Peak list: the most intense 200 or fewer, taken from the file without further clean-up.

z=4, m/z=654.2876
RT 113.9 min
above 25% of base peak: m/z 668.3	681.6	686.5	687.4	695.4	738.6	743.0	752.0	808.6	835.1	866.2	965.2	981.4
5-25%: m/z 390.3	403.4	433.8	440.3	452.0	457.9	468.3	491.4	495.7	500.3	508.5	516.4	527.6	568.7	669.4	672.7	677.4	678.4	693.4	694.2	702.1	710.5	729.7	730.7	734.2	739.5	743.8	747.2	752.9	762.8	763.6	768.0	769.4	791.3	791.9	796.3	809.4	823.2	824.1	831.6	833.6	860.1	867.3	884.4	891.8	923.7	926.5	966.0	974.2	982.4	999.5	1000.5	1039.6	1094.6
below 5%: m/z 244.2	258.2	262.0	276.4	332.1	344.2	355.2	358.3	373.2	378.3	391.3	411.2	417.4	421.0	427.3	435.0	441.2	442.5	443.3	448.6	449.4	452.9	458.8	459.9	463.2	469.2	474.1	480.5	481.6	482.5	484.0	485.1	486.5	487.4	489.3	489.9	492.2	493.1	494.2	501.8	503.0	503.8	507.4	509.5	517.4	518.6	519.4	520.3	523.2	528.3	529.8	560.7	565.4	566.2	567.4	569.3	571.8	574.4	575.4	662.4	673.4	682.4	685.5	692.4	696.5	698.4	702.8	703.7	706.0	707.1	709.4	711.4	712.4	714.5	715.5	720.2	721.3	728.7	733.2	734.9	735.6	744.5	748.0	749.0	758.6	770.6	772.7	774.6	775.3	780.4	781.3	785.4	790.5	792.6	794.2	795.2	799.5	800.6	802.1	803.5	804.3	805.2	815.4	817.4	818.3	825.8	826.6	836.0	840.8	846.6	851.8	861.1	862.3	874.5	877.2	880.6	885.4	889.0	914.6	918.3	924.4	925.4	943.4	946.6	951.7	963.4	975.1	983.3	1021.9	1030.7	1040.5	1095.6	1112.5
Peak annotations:
ion	m/z
y3	390.3
y5	668.3
y6	769.4
y7	884.4
y8	999.5
y9	1112.5
y19(3+)	791.3
b3	244.2
b5	494.2
b12(2+)	695.4
b13(2+)	752.0
b14(2+)	808.6
b15(2+)	866.2
b16(2+)	923.7
b17(2+)	974.2
b18(2+)	1039.6
b18(3+)	693.4
y8-H2O	981.4
b12-H2O(2+)	686.5
b17-H2O(2+)	965.2
y3 isotope	391.3
y5 isotope	669.4
y6 isotope	770.6
y7 isotope	885.4
y8-H2O isotope	982.4
y8 isotope	1000.5
Sequence: DAGIHHMYEM[+15.9949]STLIDDTMFNEK (likely); else DAGIHHM[+15.9949]YEMSTLIDDTMFNEK (unlikely)
From protein: Citrate synthase (B9G79_15575, A0A1Z3NBN3) | Protein's organism: Bdellovibrio bacteriovorus

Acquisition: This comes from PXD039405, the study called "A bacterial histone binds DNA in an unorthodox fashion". Recorded for this sample: organism: Bdellovibrio bacteriovorus; material: cells; extract: sucrose gradient top fraction (soluble cytosolic proteins); method: LTQ Orbitrap Velos, CID, 120 min stepped gradient. Digestion of the proteins employed trypsin. MS2 fragmentation method: CID. Fragments were measured at unit resolution, so match them within 0.5 m/z.